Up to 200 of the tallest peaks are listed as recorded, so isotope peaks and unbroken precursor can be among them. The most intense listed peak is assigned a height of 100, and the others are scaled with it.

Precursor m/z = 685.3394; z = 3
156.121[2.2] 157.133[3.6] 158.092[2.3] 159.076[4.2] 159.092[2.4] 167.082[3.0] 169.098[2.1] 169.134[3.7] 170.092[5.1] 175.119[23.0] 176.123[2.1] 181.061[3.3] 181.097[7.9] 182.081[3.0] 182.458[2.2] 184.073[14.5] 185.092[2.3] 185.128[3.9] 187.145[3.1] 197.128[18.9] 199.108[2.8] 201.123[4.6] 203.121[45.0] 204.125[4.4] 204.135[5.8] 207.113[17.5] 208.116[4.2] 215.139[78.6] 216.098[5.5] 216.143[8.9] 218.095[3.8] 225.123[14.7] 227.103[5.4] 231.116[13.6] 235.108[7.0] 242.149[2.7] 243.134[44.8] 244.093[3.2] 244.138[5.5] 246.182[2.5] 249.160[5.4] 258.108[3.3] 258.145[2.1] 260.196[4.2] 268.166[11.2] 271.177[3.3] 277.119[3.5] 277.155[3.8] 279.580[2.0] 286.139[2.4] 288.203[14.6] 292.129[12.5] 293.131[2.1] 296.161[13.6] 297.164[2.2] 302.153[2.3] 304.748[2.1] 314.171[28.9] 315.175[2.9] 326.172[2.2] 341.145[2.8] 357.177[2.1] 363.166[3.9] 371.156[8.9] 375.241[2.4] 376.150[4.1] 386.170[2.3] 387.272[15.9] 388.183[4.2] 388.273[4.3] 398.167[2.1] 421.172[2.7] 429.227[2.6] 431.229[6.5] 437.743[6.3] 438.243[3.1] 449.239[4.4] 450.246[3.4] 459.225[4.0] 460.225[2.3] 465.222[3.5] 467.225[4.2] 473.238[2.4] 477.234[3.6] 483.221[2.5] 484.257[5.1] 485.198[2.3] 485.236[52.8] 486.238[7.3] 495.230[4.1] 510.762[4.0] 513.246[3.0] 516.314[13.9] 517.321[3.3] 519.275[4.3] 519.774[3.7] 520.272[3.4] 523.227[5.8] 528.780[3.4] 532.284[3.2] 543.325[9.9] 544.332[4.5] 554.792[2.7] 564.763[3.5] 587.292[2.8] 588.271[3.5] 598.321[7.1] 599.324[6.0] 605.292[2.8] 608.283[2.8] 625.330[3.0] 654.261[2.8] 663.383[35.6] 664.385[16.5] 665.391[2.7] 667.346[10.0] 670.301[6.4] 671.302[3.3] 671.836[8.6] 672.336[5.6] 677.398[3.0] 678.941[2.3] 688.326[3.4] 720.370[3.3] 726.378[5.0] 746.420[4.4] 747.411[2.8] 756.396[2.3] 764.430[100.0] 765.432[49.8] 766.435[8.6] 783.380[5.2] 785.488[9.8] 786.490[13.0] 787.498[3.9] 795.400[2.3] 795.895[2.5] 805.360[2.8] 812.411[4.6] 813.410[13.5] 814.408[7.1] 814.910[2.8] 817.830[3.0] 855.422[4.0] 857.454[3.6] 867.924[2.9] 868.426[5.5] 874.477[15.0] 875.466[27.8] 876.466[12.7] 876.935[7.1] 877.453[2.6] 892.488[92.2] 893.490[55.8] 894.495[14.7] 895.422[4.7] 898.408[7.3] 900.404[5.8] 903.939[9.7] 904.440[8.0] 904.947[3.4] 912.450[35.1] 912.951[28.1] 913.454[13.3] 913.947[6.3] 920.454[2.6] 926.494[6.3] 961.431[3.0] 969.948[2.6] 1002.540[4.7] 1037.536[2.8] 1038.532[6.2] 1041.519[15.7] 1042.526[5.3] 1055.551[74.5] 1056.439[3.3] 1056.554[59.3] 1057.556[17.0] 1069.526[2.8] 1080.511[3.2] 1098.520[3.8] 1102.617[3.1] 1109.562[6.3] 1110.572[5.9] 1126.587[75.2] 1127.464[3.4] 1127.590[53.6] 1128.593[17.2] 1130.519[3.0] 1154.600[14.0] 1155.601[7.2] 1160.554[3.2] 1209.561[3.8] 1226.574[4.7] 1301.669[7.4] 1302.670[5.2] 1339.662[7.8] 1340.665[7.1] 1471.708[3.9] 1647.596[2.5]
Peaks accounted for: 204.135 [y(2)+] | 874.477 [y(8)+] | 437.743 [y(8)++] | 1037.536 [y(9)+] | 519.275 [y(9)++] | 720.370 [y(12)++] | 813.410 [y(13)++] | 877.453 [y(14)++] | 857.454 [y(8)-NH3+] | 429.227 [y(8)-NH3++] | 510.762 [y(9)-NH3++] | 868.426 [y(14)-H2O++] | 159.092 [Imm-W] | 438.243 [y(8)++ iso1] | 519.774 [y(9)++ iso1] | 520.272 [y(9)++ iso2]
Sequence: NGEKWMDRYEIDSLIGK, 90%
Mods: none
Chemical formula: C90H140N24O29S
Precursor error: +1.2 ppm
Cleavages seen: 6 of 16
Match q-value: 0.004
Protein: Dual specificity tyrosine-phosphorylation-regulated kinase 1A (DYRK1A, Q13627)
Position in protein: 151-167
Precursor neutral mass: 2052.996 Da
Order not shown by the fragments: N1-E3, M6-R8, E10-I15, G16-K17

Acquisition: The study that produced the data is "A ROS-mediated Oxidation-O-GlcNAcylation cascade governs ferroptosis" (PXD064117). In terms of species, the sample is from Homo sapiens. The sample: material: gel band of OGT protein; extract: SDS-PAGE in-gel trypsin digest. The sample was digested using trypsin. Peptides were fragmented with HCD and the spectra were recorded on Orbitrap Fusion Lumos.